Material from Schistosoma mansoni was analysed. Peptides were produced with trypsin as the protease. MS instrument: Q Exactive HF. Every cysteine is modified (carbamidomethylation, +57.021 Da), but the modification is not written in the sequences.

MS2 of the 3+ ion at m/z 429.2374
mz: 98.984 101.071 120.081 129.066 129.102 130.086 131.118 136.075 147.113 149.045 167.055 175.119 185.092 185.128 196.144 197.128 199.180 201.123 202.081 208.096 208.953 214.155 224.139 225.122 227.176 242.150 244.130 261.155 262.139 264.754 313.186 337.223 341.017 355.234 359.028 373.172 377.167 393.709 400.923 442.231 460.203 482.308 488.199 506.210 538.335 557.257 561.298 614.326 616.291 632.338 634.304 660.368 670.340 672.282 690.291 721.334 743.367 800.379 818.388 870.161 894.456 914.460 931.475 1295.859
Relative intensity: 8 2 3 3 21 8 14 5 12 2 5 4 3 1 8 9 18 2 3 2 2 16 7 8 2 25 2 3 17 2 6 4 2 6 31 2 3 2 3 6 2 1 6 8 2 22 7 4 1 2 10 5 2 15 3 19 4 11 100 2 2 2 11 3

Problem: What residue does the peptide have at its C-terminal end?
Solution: K, that is, lysine.

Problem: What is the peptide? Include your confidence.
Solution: IQIIPSKEDDK 99%

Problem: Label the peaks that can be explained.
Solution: 101.071 -> Q immonium | 129.102 -> y1-H2O | 130.086 -> y1-NH3 | 147.113 -> y1 | 185.092 -> int PS | 199.180 -> int II-CO | 214.155 -> a2 | 224.139 -> b2-H2O | 225.122 -> b2-NH3 | 227.176 -> int II | 242.150 -> b2 | 244.130 -> y2-H2O | 262.139 -> y2 | 313.186 -> int PSK | 337.223 -> b3-H2O | 355.234 -> b3 | 373.172 -> int KED | 377.167 -> y3 | 442.231 -> int PSKE | 460.203 -> int SKED | 488.199 -> y4-H2O | 506.210 -> y4 | 557.257 -> int PSKED | 561.298 -> b10-H2O++ | 616.291 -> y5-H2O | 634.304 -> y5 | 672.282 -> int PSKEDD | 721.334 -> y6 | 800.379 -> y7-H2O | 818.388 -> y7 | 931.475 -> y8

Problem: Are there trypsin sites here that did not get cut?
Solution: missed=1; after K7.

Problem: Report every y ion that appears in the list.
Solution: y1, y2, y3, y4, y5, y6, y7 and y8.

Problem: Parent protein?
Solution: 200-kDa GPI-anchored surface glycoprotein (A0A3Q0KCT5), residues 328 to 338 (not unique: other genes encoding it, 1).

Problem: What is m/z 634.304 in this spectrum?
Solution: The peak at m/z 634.304 comes from y5, that is, the last 5 residues (KEDDK), charge 1+.